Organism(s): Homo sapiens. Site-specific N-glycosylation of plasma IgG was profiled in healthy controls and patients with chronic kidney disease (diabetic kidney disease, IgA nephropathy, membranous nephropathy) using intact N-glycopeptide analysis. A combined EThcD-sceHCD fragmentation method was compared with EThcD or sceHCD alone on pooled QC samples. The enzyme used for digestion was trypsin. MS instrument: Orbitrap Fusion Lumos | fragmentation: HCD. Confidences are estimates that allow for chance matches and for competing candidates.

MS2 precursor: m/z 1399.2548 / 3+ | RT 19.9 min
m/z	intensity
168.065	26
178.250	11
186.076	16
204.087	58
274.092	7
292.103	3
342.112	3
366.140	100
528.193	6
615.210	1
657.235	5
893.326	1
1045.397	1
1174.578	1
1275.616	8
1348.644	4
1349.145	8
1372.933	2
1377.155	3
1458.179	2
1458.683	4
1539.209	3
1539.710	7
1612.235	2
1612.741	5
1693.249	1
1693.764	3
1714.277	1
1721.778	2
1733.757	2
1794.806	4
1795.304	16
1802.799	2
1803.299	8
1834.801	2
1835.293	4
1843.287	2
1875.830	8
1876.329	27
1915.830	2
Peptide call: none found